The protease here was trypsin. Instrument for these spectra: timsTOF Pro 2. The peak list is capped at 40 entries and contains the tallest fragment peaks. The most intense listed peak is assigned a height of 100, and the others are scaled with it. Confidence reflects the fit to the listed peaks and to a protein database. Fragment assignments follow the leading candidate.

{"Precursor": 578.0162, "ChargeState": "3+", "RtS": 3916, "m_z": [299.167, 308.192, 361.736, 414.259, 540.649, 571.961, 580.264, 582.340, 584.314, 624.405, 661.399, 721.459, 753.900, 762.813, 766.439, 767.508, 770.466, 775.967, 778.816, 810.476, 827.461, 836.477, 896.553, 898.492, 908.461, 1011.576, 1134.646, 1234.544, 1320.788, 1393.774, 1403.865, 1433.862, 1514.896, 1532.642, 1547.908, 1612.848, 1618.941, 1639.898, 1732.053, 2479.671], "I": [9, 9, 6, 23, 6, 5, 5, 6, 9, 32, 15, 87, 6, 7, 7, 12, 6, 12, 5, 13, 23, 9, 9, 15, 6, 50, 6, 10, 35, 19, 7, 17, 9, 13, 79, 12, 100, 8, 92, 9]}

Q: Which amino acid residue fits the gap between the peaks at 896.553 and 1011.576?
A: Gap of 115.023 observed, consistent with residue mass 115.027 for aspartate (D).

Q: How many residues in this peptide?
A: 16 residues long.

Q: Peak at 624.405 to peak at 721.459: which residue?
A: The step is 97.054; proline (P) has residue mass 97.053 and matches it.

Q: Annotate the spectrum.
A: 624.405 y6; 721.459 y7 +P; 836.477 y8 +D; 1320.788 y12; 1433.862 y13 +I; 1547.908 y14 +N; 1618.941 y15 +A; 299.167 b3 +IAN; 896.553 b8; 1011.576 b9 +D; 1514.896 b14

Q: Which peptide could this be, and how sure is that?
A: IANILKDKDPPIPVAK - 0.99

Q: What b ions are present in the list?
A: b3, b8, b9 and b14.

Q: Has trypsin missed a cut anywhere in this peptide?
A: 2 missed: after K6 and K8.